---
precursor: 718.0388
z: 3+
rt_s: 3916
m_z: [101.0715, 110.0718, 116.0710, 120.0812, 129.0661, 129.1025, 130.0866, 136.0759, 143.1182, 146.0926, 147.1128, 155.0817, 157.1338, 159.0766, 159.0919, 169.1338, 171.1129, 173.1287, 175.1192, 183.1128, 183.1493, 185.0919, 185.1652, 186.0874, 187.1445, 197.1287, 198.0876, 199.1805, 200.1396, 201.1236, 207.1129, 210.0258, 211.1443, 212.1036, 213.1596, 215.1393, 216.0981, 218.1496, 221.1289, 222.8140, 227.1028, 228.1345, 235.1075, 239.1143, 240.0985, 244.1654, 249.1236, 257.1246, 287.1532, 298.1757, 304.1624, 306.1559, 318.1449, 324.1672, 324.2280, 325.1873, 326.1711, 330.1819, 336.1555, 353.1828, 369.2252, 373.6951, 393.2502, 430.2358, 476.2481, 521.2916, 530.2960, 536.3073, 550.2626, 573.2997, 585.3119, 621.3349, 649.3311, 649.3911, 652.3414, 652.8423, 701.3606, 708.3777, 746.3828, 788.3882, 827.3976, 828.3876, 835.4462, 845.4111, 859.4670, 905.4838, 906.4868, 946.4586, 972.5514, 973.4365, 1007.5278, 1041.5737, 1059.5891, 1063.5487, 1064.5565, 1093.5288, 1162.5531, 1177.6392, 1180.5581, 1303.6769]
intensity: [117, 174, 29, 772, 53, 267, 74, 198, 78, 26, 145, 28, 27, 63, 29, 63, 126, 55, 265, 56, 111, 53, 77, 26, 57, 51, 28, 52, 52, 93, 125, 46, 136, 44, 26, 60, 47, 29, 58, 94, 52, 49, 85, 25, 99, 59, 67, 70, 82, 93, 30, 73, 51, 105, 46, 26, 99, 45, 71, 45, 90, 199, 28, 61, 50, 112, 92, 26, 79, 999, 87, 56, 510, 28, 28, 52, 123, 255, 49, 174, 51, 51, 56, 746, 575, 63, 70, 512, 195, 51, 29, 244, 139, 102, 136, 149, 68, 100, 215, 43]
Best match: VSHPEVPLISFTGSQPTAER
Confidence: very strong, 99%
Modifications: none
Source protein: 2-aminomuconic semialdehyde dehydrogenase (ALDH8A1, Q9H2A2)
Location: 219-238
Measured neutral mass: 2151.095 Da
Matched peaks: y_1 at 175.1192, y_2 at 304.1624, y_4 at 476.2481, y_5 at 573.2997, y_5++ at 287.1532, y_6 at 701.3606, y_7 at 788.3882, y_8 at 845.4111, y_9 at 946.4586, y_10 at 1093.5288, y_11 at 1180.5581, b_3 at 324.1672, b_5 at 550.2626, b_6 at 649.3311, b_7 at 746.3828, b_7++ at 373.6951, b_8 at 859.4670, b_8++ at 430.2358, b_9 at 972.5514, b_10 at 1059.5891, b_10++ at 530.2960, y_8-H2O at 827.3976, y_8-NH3 at 828.3876, y_11-H2O at 1162.5531, b_3-H2O at 306.1559, b_10-H2O at 1041.5737, b_10-H2O++ at 521.2916, a_6 at 621.3349, int TG at 159.0766, int VP-CO at 169.1338, int IS-CO at 173.1287, int IS-H2O at 183.1128, int PL-CO at 183.1493, int VP at 197.1287, int SQ-H2O at 198.0876, int IS at 201.1236, int SF-CO at 207.1129, int PL at 211.1443, int SQ at 216.0981, int FT-CO at 221.1289, int PE at 227.1028, int SF at 235.1075, int FT at 249.1236, int SFT-H2O at 318.1449, int PLI at 324.2280, int PEV at 326.1711, int SFT at 336.1555, int PEVPL at 536.3073, int PEVPLI at 649.3911, Q immonium at 101.0715, H immonium at 110.0718, F immonium at 120.0812

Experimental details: In terms of species, the sample is from Homo sapiens. Sample details: material: kidney tissue; method: LC-MS/MS, Q Exactive HF. Ion dissociation was performed by HCD.